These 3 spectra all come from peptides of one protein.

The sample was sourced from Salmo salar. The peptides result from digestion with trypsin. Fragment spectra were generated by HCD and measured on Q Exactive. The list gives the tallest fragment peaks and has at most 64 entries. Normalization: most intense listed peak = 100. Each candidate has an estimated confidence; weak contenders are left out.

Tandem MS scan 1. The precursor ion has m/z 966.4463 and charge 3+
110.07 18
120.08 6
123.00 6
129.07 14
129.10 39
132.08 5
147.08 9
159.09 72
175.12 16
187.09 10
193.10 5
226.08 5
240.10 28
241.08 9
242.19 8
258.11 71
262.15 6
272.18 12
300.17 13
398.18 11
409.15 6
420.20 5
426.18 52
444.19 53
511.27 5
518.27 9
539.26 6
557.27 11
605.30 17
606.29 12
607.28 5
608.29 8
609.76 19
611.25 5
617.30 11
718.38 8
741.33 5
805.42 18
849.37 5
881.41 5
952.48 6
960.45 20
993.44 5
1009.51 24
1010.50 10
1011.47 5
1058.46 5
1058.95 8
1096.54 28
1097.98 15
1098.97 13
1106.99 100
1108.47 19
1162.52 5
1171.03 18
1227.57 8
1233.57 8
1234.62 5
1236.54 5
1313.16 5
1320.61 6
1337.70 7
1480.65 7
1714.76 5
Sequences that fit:
* EQWLKPGESQSFSC[+57.0215]HSGFSLSGSAQR (prob. 0.99)
Labelled peaks: 110.07 immonium H | 120.08 immonium F | 159.09 immonium W | 175.12 y1 | 240.10 b2-H2O | 241.08 b2-NH3 | 242.19 internal LK | 258.11 b2 | 272.18 internal WL-CO | 300.17 internal WL | 426.18 b3-H2O | 444.19 b3 | 518.27 y5 | 539.26 b4-H2O | 557.27 b4 | 605.30 y6 | 608.29 y12-H2O++ | 617.30 y12++ | 718.38 y7 | 805.42 y8 | 849.37 y16-NH3++ | 952.48 y9 | 960.45 precursor-H2O+++ | 1009.51 y10 | 1058.46 y20++ | 1058.95 y20++ iso1 | 1096.54 y11 | 1097.98 y21-H2O++ | 1106.99 y21++ | 1162.52 y22-NH3++ | 1171.03 y22++ | 1227.57 y23++ | 1320.61 y24++ | 1480.65 y14 | 1714.76 y16

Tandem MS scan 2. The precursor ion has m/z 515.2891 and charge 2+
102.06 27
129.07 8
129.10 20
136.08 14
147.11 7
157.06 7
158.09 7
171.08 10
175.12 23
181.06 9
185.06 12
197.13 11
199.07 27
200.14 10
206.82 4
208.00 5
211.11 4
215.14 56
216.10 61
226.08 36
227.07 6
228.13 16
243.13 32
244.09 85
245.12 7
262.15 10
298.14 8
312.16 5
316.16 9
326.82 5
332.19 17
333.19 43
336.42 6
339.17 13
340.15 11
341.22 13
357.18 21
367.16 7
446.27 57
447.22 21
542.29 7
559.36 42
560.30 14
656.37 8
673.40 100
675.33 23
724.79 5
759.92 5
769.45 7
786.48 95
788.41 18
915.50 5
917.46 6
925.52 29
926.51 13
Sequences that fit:
* NELNLIASR (prob. 0.99)
Labelled peaks: 102.06 immonium E | 158.09 y1-NH3 | 175.12 y1 | 200.14 internal LN-CO | 215.14 internal EL-CO | 216.10 a2 | 226.08 b2-H2O | 227.07 b2-NH3 | 228.13 internal LN | 243.13 internal EL | 244.09 b2 | 245.12 y2-NH3 | 262.15 y2 | 316.16 y3-NH3 | 333.19 y3 | 339.17 b3-H2O | 340.15 b3-NH3 | 341.22 internal LNL | 357.18 b3 | 446.27 y4 | 559.36 y5 | 656.37 y6-NH3 | 673.40 y6 | 769.45 y7-NH3 | 786.48 y7

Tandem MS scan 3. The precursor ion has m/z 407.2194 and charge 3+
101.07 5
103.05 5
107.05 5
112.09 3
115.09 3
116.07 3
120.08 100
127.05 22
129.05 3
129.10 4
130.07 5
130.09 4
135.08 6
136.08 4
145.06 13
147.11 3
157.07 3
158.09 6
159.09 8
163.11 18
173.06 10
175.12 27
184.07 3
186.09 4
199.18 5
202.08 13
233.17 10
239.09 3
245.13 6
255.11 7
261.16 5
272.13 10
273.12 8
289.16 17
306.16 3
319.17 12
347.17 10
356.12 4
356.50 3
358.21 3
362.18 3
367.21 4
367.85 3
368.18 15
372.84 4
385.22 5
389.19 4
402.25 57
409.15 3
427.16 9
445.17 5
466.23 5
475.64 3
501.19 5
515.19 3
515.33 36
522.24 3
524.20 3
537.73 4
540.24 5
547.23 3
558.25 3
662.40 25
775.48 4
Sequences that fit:
* GDSGGALFLLNR (prob. 0.99)
Labelled peaks: 112.09 immonium R-NH3 | 120.08 immonium F | 145.06 a2 | 158.09 y1-NH3 | 173.06 b2 | 175.12 y1 | 184.07 internal SGG-H2O | 186.09 internal GGA | 202.08 internal SGG | 233.17 internal LF-CO | 261.16 internal LF | 272.13 y2-NH3 | 273.12 internal SGGA | 289.16 y2 | 356.12 b5-H2O | 385.22 y3-NH3 | 402.25 y3 | 427.16 b6-H2O | 445.17 b6 | 515.33 y4 | 540.24 b7-H2O | 558.25 b7 | 662.40 y5 | 775.48 y6

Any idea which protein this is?
C3/C5 convertase (si:ch1073-280e3.1, A0A1S3NRD5).

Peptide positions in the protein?
EQWLKPGESQSFSCHSGFSLSGSAQR (142-167), NELNLIASR (466-474), GDSGGALFLLNR (738-749).

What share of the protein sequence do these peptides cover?
47 of its 808 residues (6%).